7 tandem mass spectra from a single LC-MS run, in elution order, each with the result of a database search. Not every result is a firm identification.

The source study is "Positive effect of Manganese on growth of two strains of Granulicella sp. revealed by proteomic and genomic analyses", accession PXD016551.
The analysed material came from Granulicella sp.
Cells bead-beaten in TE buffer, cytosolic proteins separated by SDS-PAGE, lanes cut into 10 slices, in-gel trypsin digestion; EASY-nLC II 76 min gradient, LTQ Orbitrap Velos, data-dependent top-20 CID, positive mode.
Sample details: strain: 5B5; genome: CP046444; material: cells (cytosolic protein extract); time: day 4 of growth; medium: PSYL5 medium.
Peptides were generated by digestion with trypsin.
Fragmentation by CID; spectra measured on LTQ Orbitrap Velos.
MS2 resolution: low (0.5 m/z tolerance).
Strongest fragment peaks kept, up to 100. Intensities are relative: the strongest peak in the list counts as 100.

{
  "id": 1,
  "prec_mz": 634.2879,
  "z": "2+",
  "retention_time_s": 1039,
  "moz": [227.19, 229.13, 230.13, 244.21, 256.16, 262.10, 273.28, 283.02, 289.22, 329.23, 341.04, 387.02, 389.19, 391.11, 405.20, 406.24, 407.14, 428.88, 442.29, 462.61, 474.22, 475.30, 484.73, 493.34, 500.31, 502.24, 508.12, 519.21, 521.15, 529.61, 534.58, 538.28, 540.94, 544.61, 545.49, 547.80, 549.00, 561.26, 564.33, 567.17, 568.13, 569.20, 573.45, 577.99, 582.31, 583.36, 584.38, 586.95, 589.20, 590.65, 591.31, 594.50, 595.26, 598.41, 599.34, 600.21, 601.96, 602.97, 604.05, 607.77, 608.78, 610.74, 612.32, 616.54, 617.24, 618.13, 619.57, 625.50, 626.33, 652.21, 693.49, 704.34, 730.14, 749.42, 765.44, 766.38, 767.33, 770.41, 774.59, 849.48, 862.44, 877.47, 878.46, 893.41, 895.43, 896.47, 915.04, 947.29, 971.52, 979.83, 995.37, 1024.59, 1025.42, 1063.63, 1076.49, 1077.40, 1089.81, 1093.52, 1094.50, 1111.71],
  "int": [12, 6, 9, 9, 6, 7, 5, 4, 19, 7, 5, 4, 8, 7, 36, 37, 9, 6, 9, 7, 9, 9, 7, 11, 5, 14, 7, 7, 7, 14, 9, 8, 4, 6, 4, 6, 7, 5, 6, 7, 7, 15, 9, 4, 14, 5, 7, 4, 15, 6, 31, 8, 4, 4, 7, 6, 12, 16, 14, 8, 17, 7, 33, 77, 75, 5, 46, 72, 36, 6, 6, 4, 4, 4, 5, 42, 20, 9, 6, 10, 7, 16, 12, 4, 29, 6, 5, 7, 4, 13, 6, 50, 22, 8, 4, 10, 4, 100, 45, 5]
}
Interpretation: unknown

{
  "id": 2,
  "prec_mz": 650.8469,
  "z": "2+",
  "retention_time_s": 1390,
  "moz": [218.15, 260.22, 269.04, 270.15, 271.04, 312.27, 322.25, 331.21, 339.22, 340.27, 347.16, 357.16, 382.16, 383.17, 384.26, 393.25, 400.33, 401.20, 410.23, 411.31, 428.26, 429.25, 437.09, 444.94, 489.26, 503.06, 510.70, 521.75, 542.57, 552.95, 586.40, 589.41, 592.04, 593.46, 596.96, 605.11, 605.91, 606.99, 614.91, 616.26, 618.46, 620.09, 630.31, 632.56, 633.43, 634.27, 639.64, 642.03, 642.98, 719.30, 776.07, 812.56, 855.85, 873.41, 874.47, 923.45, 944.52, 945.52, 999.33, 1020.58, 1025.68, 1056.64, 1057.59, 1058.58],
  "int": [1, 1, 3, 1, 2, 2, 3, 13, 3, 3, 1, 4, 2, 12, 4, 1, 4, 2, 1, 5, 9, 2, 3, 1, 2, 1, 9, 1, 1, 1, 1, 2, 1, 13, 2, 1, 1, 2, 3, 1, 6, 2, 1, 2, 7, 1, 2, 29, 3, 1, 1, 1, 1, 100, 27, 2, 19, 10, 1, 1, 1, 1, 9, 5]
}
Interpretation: N(+0.98)KLAPGTEGGVTR
Chance of being right: 95%
Precursor mass error: +0.7 ppm
Peaks accounted for:
ion	m/z
b(3)-H2O	339.22
a(4)	400.33
b(4)-NH3	411.31
b(4)	428.26
b(4) 13C	429.25
y(5)	489.26
y(12)^2	593.46
y(6)	618.46
precursor-H2O^2	642.03
y(9)	873.41
y(9) 13C	874.47
y(10)	944.52
y(10) 13C	945.52
y(11)	1057.59
y(11) 13C	1058.58

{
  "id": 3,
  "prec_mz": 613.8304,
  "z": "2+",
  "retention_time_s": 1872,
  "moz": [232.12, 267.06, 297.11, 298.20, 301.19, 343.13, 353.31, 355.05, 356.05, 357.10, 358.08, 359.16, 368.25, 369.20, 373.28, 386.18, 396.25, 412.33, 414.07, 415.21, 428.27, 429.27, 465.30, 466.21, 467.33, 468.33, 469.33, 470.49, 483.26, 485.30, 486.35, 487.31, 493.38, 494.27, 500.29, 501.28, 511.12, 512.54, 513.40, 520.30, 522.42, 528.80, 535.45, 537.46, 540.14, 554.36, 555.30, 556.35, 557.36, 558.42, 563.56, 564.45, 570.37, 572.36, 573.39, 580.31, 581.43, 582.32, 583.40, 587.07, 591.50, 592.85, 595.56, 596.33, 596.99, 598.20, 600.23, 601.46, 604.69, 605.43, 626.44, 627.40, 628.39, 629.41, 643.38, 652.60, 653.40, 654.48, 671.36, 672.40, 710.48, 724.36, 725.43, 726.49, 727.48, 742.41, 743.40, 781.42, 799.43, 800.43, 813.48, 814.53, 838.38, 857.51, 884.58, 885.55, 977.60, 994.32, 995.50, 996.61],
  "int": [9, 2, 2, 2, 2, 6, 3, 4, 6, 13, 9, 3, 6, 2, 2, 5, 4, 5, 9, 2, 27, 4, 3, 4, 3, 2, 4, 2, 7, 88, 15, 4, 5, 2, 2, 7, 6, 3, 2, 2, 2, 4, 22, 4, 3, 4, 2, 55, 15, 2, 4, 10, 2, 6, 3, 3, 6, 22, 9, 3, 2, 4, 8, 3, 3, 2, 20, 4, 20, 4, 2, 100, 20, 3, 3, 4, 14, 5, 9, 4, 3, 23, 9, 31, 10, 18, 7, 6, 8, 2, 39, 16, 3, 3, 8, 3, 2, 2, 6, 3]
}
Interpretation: no reliable match

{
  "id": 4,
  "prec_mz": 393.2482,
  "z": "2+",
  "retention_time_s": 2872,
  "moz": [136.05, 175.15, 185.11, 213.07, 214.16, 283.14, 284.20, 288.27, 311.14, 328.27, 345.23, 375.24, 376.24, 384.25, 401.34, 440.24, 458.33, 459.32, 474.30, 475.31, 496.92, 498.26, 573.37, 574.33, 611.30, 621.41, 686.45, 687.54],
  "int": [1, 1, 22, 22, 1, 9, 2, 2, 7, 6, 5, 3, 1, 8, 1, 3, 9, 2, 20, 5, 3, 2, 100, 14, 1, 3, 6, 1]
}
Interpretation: IVDGLLR
Chance of being right: 35%
Next best: VLDVAIR - 35%; VLN(+0.98)GLLR - 10%
The evidence is split between these peptides.
Peaks accounted for (best match):
ion	m/z
y(1)	175.15
a(2)	185.11
b(2)	213.07
y(2)	288.27
b(3)	328.27
y(3)	401.34
y(4)-H2O	440.24
y(4)	458.33
y(4) 13C	459.32
y(5)	573.37
y(5) 13C	574.33

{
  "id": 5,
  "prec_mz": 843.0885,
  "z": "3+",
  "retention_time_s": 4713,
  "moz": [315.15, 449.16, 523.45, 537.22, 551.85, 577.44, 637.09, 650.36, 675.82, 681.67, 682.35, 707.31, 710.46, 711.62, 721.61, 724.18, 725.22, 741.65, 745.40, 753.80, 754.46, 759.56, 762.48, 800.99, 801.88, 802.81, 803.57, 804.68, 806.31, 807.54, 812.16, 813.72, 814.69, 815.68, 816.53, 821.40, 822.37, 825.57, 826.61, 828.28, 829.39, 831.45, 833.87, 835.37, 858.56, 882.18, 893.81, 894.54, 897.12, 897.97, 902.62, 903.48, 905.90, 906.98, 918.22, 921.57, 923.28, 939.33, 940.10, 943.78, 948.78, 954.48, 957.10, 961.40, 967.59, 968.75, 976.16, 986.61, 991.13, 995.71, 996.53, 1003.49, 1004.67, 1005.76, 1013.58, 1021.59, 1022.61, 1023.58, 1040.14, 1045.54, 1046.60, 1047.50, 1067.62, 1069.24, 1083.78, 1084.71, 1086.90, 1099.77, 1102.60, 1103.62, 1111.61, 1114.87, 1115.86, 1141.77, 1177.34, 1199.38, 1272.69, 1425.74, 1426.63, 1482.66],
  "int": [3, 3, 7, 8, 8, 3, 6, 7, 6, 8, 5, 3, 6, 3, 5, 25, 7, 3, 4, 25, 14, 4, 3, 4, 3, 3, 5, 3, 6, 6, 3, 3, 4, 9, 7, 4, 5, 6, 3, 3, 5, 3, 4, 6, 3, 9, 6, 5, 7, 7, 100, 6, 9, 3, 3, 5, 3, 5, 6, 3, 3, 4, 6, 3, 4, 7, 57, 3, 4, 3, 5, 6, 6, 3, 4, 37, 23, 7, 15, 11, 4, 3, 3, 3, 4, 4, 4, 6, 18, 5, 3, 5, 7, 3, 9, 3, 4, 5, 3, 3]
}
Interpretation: unknown

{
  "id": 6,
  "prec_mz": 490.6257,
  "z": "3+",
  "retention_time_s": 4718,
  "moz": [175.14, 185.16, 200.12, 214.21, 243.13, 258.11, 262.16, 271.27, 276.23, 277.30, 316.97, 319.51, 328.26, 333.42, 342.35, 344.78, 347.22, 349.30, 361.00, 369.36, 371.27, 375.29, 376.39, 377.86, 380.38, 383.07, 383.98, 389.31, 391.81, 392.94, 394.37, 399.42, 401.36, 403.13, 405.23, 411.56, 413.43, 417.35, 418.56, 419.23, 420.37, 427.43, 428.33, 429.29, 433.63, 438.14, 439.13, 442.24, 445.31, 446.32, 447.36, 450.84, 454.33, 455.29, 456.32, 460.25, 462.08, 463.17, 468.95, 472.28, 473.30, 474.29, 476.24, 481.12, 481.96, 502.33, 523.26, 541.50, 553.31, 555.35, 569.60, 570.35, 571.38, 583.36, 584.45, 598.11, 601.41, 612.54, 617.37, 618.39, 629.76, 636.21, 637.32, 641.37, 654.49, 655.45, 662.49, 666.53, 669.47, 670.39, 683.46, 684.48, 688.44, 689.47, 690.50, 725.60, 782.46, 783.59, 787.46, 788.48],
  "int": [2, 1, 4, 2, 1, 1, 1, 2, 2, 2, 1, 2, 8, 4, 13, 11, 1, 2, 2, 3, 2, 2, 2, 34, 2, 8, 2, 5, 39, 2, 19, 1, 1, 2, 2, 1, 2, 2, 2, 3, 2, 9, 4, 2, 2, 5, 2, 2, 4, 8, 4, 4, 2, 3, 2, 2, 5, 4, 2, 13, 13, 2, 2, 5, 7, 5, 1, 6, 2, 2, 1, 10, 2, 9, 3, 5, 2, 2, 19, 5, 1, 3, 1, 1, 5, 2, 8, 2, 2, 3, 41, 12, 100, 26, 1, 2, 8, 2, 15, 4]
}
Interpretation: AR(+14.02)RLTAVDANLAGK
Chance of being right: 45%
Next best: ARR(+14.02)LTAVDANLAGK - 45%
Too few site-determining ions to place the modification firmly.
Peaks accounted for (best match):
ion	m/z
b(6)^2	342.35
y(7)^2	344.78
b(7)^2	391.81
y(8)^2	394.37
y(5)	502.33
b(6)	683.46
b(6) 13C	684.48
y(7)	688.44
y(7) 13C	689.47
b(7)	782.46
b(7) 13C	783.59
y(8)	787.46
y(8) 13C	788.48

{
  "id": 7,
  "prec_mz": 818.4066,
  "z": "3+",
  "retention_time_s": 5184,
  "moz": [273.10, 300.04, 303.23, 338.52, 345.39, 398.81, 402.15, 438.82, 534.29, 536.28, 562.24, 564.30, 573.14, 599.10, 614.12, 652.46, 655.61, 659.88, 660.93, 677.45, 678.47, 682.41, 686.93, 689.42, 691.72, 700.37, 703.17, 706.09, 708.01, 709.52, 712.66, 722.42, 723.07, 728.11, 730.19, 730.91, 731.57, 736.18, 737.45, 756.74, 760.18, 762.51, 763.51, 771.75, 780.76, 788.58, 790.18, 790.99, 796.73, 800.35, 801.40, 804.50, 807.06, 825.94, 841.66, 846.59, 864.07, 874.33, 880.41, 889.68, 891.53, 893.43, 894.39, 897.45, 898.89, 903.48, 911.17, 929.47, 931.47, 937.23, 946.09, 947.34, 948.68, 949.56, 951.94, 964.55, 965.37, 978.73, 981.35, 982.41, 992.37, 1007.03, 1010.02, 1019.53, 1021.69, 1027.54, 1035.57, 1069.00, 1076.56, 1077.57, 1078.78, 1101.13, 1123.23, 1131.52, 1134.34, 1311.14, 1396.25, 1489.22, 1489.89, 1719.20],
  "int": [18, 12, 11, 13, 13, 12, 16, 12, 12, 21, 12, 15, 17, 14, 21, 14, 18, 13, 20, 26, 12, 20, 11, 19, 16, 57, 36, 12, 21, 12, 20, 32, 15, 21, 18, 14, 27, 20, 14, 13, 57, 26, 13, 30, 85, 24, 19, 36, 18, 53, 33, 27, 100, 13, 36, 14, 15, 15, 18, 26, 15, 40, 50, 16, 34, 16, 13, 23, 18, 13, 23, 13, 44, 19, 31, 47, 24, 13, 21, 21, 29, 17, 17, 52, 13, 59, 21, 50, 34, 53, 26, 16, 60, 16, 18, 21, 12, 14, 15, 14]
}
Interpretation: LWVASVDFREDVAASENLM(+15.99)QR at M+1
Chance of being right: 98%
Peaks accounted for:
ion	m/z
y(2)	303.23
b(11)^2	659.88
y(5)	677.45
y(5) 13C	678.47
b(12)^2	709.52
b(13)-H2O^2	736.18
b(14)^2 or y(20)^3	780.76
y(14)^2	841.66
y(7)	893.43
y(15)^2	898.89
y(16)^2	948.68
y(8)	964.55
y(8) 13C	965.37
y(17)^2	992.37
y(18)^2	1027.54
y(9)	1035.57